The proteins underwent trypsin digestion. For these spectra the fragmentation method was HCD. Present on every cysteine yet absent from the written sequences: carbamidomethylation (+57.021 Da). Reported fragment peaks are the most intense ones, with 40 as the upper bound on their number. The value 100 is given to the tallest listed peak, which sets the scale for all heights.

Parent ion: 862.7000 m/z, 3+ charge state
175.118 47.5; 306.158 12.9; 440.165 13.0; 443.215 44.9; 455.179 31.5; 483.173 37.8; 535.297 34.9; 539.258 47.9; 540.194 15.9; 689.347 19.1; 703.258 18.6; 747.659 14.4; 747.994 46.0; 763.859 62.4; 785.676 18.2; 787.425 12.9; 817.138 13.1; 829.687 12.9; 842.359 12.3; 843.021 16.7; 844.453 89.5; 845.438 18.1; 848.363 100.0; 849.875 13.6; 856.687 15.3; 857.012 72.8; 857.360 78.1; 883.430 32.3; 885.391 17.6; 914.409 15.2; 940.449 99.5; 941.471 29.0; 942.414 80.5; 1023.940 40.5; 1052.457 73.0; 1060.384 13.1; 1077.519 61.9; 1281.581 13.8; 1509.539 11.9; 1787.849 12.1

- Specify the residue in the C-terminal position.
  Arginine [R].

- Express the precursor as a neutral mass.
  2585.078 Da, obtained as 3 × (m/z − 1.00728).

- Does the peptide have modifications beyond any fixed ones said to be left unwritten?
  The answer is yes: carbamylation on the N-terminus.

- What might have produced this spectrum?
  [Carbamyl]-GMGGHGYGGAGDASSGFHGGHFVHMR
Estimated confidence: firm
Next best: none found

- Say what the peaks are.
  175.118 is y1, 306.158 is y2, 443.215 is y3, 689.347 is y5, 883.430 is y7, 940.449 is y8, 1077.519 is y9, 539.258 is y9^2, 763.859 is y14^2, 849.875 is y16^2, 885.391 is y17^2, 942.414 is y19^2, 1023.940 is y20^2, 1052.457 is y21^2, 785.676 is y24^3, 483.173 is b5, 540.194 is b6, 703.258 is b7, 1060.384 is b12, 455.179 is a5, 856.687 is parent-H2O^3, 857.012 is parent-NH3^3